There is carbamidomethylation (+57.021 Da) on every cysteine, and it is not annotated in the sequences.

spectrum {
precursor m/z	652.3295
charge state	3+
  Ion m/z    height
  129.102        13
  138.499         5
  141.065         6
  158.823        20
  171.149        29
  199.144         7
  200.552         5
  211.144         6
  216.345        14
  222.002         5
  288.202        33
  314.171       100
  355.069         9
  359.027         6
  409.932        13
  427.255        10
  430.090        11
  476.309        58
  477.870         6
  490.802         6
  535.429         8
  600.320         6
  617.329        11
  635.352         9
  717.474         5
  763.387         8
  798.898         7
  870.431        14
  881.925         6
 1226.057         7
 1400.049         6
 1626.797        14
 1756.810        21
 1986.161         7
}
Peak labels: 288.202 y_2 +LR | 763.387 y_13^2 | 798.898 y_14^2 +A | 1756.810 y_15 +C | 199.144 b_2 +VV | 881.925 b_16-H2O^2 | 171.149 a_2
Peptide matches:
- VVCAGYDNGDIKLFDLR (0.90)
Modified residues: only the fixed ones
Calculated monoisotopic mass: 1953.9618 Da
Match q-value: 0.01
Protein: Dynein axonemal assembly factor 10 (DNAAF10, Q96MX6)
Residues: 182-198
Organism: Homo sapiens
Stretches of unproven order: G5-D15, L16-R17

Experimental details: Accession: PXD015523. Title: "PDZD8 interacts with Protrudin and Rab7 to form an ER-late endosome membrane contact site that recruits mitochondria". Organism of origin: Homo sapiens. The study identifies interaction partners of the ER protein PDZD8 and of Protrudin (ZFYVE27) to characterise an ER–late endosome membrane contact site. Endogenous proteins were immunoprecipitated from crosslinked HCT116 cells with anti-PDZD8 or anti-Protrudin antibodies, or without antibody as control, in three biological replicates each, and analysed by label-free mass spectrometry. Protein cleavage by trypsin. Run on Q Exactive Plus. The software merged each recognised isotope cluster into one peak at charge 1.